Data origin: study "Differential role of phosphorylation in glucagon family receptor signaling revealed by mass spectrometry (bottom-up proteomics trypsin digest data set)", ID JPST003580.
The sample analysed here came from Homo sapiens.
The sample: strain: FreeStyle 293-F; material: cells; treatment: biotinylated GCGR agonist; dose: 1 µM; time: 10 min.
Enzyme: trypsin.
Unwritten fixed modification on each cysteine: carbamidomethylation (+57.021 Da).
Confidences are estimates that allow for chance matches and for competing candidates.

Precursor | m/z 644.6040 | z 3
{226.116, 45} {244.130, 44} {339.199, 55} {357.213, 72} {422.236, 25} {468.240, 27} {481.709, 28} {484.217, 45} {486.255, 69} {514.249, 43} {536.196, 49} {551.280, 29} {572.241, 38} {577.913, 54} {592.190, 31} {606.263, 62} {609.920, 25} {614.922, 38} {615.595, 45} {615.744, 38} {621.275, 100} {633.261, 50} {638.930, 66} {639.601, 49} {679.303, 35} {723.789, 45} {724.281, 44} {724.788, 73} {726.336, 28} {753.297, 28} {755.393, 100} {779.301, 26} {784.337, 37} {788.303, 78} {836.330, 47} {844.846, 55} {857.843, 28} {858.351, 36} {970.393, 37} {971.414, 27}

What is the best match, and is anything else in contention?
{"DKLESEMEDAYHEHQA": "firm, 99%"}

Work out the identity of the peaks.
b_2-H2O 226.116
b_2 244.130
b_3-H2O 339.199
b_3 357.213
b_4-H2O 468.240
b_8^2 481.709
y_4 484.217
b_4 486.255
y_15^3 606.263
y_10^2 615.744
y_5 621.275
p-NH3^3 638.930
y_12^2 723.789
y_13-H2O^2 779.301
y_6 784.337
y_13^2 788.303
y_14-NH3^2 836.330
y_14^2 844.846
b_14^2 857.843
b_14^2 M+1 858.351
y_8 970.393